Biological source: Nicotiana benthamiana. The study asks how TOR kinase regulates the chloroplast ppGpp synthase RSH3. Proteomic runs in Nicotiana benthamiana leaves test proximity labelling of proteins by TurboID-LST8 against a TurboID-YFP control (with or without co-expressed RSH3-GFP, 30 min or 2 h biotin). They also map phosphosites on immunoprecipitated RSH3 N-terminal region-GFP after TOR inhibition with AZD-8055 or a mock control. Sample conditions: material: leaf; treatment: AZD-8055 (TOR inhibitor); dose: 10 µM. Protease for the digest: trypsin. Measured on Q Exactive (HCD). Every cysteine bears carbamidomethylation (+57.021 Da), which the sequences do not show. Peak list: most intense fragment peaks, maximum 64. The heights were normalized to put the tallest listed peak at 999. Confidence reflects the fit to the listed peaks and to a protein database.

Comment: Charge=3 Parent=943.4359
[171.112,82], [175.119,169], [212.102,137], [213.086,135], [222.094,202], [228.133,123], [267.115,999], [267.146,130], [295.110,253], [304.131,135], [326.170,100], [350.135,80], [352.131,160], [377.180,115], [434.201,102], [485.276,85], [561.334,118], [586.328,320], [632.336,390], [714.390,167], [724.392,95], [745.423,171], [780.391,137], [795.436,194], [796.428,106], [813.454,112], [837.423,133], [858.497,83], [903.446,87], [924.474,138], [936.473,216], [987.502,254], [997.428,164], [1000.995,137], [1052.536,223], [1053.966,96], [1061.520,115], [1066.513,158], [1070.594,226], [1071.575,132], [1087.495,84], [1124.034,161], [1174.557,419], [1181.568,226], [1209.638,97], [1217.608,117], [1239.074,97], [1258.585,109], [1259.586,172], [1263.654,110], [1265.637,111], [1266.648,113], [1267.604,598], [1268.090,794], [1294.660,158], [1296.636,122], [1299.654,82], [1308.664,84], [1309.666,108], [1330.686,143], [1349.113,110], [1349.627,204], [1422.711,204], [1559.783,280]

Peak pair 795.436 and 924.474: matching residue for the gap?
Gap 129.038: glutamate (E), residue mass 129.043.

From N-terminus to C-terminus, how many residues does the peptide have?
24 amino acid residues.

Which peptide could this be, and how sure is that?
MYGETDMEAQIHQLEQEAYSSVLR
Probability correct: 0.99

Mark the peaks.
a2 267.12
y22++ 1267.60
y20++ 1174.56
y13 1559.78
b2 295.11
y10 1181.57
y9 1052.54
y16++ 936.47
y12 1422.71
y7 795.44
y1 175.12
y19++ 1124.03
b3 352.13
y11 1294.66
y18++ 1066.51
y8 924.47
y13++ 780.39
y17++ 1001.00
y5 561.33
y23++ 1349.11
y22-H2O++ 1258.59
y21++ 1239.07
y6 724.39
int(YGE) 350.14

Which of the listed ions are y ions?
y1, y5, y6, y7, y8, y9, y10, y11, y12, y13, y16, y17, y18, y19, y20, y21, y22 and y23.